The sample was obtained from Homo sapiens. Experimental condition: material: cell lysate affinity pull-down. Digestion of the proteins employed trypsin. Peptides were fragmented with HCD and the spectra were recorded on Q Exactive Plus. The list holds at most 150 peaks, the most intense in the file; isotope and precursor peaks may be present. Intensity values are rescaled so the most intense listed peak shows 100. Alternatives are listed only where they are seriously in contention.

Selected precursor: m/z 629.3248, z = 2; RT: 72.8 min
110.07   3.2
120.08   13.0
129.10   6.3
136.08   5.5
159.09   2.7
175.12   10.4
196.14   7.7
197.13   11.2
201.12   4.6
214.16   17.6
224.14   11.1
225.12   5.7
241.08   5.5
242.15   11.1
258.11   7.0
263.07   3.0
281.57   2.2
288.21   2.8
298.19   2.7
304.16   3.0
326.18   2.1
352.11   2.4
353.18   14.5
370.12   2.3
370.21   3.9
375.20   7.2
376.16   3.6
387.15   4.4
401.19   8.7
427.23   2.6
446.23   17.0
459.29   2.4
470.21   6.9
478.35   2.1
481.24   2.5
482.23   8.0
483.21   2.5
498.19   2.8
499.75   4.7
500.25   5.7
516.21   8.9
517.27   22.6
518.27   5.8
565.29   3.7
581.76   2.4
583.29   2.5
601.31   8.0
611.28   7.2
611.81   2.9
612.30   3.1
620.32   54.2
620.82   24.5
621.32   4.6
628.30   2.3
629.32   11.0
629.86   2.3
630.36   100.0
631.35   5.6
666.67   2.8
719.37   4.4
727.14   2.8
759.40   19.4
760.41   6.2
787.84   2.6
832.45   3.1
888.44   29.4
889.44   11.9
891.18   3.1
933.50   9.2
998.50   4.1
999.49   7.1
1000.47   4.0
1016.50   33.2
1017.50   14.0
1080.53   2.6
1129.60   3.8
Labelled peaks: 620.32 [prec-H2O^2], 1016.50 [y9], 888.44 [y8], 620.82 [prec-H2O^2 isotope], 517.27 [y5], 759.40 [y7], 214.16 [a2], 446.23 [y4], 353.18 [b3-NH3], 1017.50 [y9 isotope], 889.44 [y8 isotope], 242.15 [b2], 224.14 [b2-H2O], 175.12 [y1], 482.23 [b4-NH3], 375.20 [y3], 258.11 [int QE], 760.41 [y7 isotope], 518.27 [y5 isotope], 225.12 [b2-NH3], 500.25 [y5-NH3], 499.75 [y9-H2O^2], 621.32 [prec-H2O^2 2nd isotope], 387.15 [int QEE], 998.50 [y9-H2O], 370.21 [b3], 1129.60 [y10], 565.29 [y10^2], 304.16 [y2], 481.24 [b4-H2O]
Suggested sequence: QLQEELAAAER (0.99)
PTMs: none; Molecular formula: C52H88N16O20; Monoisotopic mass: 1256.6361 Da; Precursor mass error: -0.8 ppm; Share of listed intensity explained: 55%; Bond coverage: 9 of 10; Organism: Homo sapiens; Neutral mass: 1256.635 Da; Cleavage: one end was not made by the enzyme